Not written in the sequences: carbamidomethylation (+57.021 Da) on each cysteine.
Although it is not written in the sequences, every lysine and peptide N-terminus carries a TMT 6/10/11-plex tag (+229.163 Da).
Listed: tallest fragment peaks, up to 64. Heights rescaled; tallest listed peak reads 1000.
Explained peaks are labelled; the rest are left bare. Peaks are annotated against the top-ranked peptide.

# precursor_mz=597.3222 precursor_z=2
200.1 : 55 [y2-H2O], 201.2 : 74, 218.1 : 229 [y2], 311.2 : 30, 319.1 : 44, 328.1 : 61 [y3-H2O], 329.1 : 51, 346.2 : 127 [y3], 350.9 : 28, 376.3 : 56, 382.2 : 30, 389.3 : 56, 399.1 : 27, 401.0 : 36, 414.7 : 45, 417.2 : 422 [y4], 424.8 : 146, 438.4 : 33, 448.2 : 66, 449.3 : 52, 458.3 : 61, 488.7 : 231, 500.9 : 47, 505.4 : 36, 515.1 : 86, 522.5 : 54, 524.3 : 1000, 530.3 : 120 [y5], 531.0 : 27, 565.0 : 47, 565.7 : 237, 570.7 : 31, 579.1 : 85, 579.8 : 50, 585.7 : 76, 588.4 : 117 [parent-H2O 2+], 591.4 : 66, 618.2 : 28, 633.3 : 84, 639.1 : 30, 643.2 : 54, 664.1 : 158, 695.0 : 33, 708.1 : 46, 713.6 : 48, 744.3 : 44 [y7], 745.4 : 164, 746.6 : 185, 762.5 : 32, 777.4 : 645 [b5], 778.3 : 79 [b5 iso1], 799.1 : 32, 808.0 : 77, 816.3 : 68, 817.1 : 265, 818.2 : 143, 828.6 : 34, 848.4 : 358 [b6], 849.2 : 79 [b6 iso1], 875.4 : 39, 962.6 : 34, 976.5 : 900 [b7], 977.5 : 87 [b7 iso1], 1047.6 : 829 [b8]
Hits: {"GYDVIAQAQ": "99%"}
Modified residues: only the fixed ones | Formula: C50[13C]4H85N12[15N]O17 | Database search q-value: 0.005 | Measured neutral mass: 1192.630 Da | Residues whose order the peaks leave open: G1-Y2, D3-V4

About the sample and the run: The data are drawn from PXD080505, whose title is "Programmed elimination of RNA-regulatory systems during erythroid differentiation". Species in the dataset: Homo sapiens and Mus musculus. Protease: trypsin. Fragmentation was done with CID. Fragment m/z values are accurate only to about 0.5.